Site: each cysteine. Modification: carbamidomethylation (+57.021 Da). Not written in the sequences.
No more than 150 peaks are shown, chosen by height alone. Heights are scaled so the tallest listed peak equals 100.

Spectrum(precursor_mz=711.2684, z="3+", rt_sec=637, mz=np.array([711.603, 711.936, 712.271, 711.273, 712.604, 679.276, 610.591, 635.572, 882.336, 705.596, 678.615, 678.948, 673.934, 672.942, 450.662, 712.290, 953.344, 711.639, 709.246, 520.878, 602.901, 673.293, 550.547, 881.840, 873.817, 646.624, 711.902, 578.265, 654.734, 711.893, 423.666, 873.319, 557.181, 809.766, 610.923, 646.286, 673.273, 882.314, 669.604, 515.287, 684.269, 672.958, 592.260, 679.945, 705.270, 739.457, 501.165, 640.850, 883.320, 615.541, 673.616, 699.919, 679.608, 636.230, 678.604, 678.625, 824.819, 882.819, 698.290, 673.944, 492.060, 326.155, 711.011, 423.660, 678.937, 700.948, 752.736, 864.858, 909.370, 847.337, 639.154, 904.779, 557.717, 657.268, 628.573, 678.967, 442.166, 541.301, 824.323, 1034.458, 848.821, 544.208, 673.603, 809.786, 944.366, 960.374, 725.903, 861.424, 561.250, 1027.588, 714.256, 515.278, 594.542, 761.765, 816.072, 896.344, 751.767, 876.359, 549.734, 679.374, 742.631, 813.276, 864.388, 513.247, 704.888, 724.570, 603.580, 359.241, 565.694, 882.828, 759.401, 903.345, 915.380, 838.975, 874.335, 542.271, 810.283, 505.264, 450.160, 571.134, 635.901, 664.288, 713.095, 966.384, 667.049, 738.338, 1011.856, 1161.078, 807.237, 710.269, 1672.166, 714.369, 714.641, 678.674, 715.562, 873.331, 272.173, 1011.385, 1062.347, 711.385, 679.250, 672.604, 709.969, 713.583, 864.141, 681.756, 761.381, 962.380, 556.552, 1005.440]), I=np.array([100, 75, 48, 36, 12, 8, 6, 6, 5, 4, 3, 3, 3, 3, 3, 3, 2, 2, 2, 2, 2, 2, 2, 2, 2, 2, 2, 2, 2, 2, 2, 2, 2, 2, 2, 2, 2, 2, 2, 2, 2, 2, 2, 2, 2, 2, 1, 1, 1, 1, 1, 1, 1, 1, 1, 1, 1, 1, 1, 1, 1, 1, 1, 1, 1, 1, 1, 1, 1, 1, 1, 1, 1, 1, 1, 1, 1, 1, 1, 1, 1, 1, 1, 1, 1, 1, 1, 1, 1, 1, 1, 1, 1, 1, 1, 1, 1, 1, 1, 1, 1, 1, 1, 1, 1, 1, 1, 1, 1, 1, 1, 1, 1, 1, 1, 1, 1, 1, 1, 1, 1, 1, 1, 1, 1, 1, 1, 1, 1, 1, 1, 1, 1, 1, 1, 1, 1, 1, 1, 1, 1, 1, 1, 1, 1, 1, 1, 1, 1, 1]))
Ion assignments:
| m/z | ion |
|---|---|
| 272.173 | y2 +PR |
| 807.237 | y6 |
| 501.165 | y8++ +GH |
| 565.694 | y9++ +E |
| 873.319 | y14++ |
| 515.278 | b5 |
| 542.271 | y5-H3PO4 |
| 423.666 | y7-H3PO4++ |
| 903.345 | y8-H3PO4 |
| 557.181 | y9-NH3++ |
| 824.323 | y14-H3PO4++ |
| 881.840 | b16-H3PO4++ |
| 678.615 | parent-H3PO4+++ |
| 705.270 | parent-H2O+++ |
| 705.596 | parent-NH3+++ |
| 711.273 | parent+++ |
| 824.819 | y14-H3PO4++ M+1 |
| 873.817 | y14++ M+1 |
Best candidate: IDASKNEEDEGHS(ph)NSS(ph)PR
Confidence: likely
Close rivals: IDASKNEEDEGHS(ph)NS(ph)SPR - unlikely
Protein match: Heterogeneous nuclear ribonucleoprotein D0 (HNRNPD, Q14103) | Residues: 68-85 | Species: Homo sapiens | Precursor neutral mass: 2130.783 Da

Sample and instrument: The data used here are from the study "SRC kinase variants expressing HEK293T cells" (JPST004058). The sample comes from Homo sapiens. The sample: strain: HEK293T; material: cell lysate; extract: TiO2 phosphopeptide enrichment. Peptides were produced with trypsin as the protease.